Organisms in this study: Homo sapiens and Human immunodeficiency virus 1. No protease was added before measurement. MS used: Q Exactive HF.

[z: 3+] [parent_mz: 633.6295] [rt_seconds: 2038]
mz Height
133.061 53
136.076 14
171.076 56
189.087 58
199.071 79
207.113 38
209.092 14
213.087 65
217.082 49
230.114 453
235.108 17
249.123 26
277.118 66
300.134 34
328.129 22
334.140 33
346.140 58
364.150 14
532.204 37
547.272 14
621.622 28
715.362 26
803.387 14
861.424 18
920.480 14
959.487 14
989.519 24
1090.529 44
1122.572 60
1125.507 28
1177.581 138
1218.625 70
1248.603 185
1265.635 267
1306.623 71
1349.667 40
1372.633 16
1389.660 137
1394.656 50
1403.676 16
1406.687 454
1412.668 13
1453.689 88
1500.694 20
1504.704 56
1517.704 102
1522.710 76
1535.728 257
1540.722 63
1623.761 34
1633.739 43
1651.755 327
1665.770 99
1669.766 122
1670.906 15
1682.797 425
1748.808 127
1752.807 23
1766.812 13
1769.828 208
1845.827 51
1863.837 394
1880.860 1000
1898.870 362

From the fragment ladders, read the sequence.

Precursor record: m/z 633.6295 | charge 3+ | neutral mass 1897.867 Da.

y series, read from the C-terminus, beginning at water plus a proton (19.018):
y1 133.061: +114.043 = N
y2 230.114: +97.053 = P
y(n) 803.387: +573.273 = an unresolved gap
y(n) 959.487: +156.100 = R
y(n) 1090.529: +131.042 = M
y(n) 1218.625: +128.096 = K
y(n) 1349.667: +131.042 = M
y(n) 1406.687: +57.020 = G
y(n) 1535.728: +129.041 = E
y(n) 1682.797: +147.069 = F
y(n) 1769.828: +87.031 = S
Step from the final y ion to the whole peptide (MH+): 129.05 = E

b ions, from the N-terminus, starting at a proton (1.007):
b2 217.082: +216.075 = a gap that could be C + L/I, or D + T, or E + S
b3 364.150: +147.068 = F
b(n) 1412.668: +1048.518 = an unresolved gap
b(n) 1540.722: +128.054 = Q
b(n) 1669.766: +129.044 = E
b(n) 1766.812: +97.046 = P
Remaining mass between the last b ion and MH+ - H2O: 114.05 = N

Given the precursor mass, the b ion at 1412.668 and the y ion at 803.387 break bonds that are 316.17 apart: an unresolved gap

Putting the steps together: ESFEGMKMR(316.17 Da)QEPN. This is not a full sequence.

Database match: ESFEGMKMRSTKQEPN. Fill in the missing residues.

- STK: calculated 316.175, observed 316.17
Peptide mass: 1897.866 Da (calculated).

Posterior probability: 99%
Marked peaks: y12 (1406.69) | y2 (230.11) | y14 (1682.80) | precursor (1898.87) | b14-18 (1651.76) | y13 (1535.73) | y15 (1769.83) | y12-17 (1389.66) | b15-18 (1748.81) | b14 (1669.77) | y14-17 (1665.77) | b2-18 (199.07) | b13-18 (1522.71) | y10 (1218.63) | FE internal (277.12) | y2-17 (213.09) | b13 (1540.72) | a2 (189.09) | b3-18 (346.14) | y1 (133.06) | b12-18 (1394.66) | b2 (217.08) | y9 (1090.53) | y11 (1349.67) | SF-28 internal (207.11) | b5-18 (532.20) | FEG internal (334.14) | FE-28 internal (249.12) | y15-17 (1752.81) | SF internal (235.11) | y8 (959.49) | b3 (364.15) | y7 (803.39) | b12 (1412.67) | b15 (1766.81)